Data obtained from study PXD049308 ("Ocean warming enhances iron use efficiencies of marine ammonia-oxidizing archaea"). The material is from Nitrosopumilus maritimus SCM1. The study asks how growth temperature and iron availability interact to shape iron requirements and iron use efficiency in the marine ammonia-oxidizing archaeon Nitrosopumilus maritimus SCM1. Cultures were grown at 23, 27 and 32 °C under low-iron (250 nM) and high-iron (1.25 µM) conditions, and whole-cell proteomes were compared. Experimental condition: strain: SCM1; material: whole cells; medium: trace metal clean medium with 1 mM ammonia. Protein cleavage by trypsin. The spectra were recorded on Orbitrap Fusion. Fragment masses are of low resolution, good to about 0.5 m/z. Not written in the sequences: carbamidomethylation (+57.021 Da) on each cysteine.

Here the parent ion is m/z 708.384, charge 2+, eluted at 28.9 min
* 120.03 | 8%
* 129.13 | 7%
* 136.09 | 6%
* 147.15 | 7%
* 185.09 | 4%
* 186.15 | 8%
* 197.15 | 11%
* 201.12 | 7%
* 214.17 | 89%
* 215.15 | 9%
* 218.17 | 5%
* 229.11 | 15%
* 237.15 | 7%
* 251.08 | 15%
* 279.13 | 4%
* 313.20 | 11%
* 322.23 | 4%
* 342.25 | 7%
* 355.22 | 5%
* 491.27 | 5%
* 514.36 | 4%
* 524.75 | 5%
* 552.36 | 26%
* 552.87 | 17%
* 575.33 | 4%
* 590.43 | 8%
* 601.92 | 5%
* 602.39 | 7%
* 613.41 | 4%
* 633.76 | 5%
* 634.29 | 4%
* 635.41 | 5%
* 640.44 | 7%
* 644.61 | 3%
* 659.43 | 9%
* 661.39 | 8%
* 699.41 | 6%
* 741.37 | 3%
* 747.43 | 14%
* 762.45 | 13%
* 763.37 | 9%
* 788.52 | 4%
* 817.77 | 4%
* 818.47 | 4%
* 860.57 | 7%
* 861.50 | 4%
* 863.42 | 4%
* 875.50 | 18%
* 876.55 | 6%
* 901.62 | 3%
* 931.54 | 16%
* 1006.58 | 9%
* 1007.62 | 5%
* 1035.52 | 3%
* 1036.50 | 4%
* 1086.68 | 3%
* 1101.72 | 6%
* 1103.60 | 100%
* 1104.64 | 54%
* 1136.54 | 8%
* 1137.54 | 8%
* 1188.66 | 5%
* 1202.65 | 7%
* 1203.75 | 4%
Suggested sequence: VNVPMLTAVQSEK (99%)
Modified residues: none; Chemical formula: C61H106N16O20S; Matched intensity: 62%; Organism: Nitrosopumilus maritimus; Observed mass: 1414.753 Da; Order not shown by the fragments: V1-N2, Q10-E12
Fragment annotation:
147.15	y1 +K
491.27	y4 +QSE
590.43	y5 +V
661.39	y6 +A
762.45	y7 +T
875.50	y8 +L
1006.58	y9 +M
1103.60	y10 +P
552.36	y10^2
1202.65	y11 +V
601.92	y11^2
214.17	b2 +VN
313.20	b3 +V
129.13	y1-H2O
1086.68	y10-NH3
197.15	b2-NH3
1035.52	b10-H2O
1036.50	b10-NH3
186.15	a2
699.41	p-H2O^2
763.37	y7 13C
876.55	y8 13C
1007.62	y9 13C
1104.64	y10 13C
1203.75	y11 13C